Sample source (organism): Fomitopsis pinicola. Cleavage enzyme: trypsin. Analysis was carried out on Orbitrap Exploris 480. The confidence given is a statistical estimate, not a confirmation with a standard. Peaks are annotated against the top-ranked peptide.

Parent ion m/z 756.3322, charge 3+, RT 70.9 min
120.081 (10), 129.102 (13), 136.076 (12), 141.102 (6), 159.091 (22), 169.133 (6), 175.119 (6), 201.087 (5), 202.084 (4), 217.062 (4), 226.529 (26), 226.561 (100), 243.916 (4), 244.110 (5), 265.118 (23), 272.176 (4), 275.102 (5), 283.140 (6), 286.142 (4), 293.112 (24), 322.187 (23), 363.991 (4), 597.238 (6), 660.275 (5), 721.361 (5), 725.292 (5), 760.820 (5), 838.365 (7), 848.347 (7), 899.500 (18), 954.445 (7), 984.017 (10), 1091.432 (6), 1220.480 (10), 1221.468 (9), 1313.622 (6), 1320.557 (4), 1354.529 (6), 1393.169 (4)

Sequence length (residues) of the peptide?
It has 18 residues.

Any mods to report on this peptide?
Modified: yes (carbamidomethylation on C15).

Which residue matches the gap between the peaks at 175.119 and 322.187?
For a gap of 147.068, the match is phenylalanine (F), with residue mass 147.068.

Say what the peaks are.
175.119 -> y1+ +R, 322.187 -> y2+ +F, 848.347 -> y6+, 1091.432 -> y8+ +NE, 1220.480 -> y9+ +E, 660.275 -> y10++ +V, 838.365 -> y14++, 293.112 -> b2+ +EY, 275.102 -> b2-H2O+, 265.118 -> a2+, 120.081 -> imm. F, 136.076 -> imm. Y, 159.091 -> imm. W

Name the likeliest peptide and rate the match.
{"EYLWGVAEVENENHC[+57.0215]DFR": "near certain, 99%"}